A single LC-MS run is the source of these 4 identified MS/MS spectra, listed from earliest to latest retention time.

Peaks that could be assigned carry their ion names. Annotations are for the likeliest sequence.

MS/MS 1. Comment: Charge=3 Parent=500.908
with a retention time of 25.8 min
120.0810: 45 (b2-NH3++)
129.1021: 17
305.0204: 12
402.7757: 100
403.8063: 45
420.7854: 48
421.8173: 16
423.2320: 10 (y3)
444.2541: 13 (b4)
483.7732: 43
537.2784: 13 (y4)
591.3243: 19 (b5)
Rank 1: RVTSFEEDNFTR
Reliability: 90%
Lower-ranked matches: -

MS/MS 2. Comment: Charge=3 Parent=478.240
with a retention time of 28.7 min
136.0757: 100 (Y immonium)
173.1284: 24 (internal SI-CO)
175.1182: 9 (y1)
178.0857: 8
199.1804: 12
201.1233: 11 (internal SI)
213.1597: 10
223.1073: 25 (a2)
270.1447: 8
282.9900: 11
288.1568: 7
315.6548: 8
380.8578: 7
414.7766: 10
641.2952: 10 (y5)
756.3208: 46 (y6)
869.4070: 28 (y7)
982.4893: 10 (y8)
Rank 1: YSSIIIDEAHER
Reliability: 90%
Lower-ranked matches: -

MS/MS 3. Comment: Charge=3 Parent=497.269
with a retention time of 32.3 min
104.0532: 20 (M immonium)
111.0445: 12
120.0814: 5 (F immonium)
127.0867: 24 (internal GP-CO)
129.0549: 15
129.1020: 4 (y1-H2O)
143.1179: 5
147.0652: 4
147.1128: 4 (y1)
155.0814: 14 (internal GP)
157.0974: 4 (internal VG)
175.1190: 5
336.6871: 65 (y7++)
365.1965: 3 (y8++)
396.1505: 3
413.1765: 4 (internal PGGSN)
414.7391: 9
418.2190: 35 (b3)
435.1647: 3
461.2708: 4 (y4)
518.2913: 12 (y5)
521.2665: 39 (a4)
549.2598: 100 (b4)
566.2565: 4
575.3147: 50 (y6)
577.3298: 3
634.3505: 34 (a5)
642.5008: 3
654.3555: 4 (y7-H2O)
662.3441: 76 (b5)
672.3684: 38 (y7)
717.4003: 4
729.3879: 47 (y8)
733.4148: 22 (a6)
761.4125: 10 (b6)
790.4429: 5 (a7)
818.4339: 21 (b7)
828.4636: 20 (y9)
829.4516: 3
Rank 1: RFNMIVGPGGSNIK
Reliability: 99%
Lower-ranked matches: -

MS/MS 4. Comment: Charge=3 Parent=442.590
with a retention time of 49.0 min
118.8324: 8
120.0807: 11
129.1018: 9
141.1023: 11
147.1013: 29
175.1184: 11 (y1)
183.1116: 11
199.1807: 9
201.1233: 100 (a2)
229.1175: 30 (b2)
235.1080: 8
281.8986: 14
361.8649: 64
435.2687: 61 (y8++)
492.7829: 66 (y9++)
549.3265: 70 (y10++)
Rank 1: DLIDSALLRPGR
Reliability: 90%
Lower-ranked matches: -

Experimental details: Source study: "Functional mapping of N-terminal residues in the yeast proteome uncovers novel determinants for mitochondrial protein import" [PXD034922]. Source organism: Saccharomyces cerevisiae. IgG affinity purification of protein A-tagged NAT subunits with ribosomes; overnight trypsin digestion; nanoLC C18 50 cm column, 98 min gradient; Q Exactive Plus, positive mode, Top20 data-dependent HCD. Conditions of this sample: strain: BY4741; material: cells; genotype: MAK3-protein A tagged; treatment: bait Mak3p (NatC); extract: IgG affinity purification of translating ribosomes (sel-TRAP). The digesting enzyme was trypsin. Tandem mass spectra were obtained by HCD.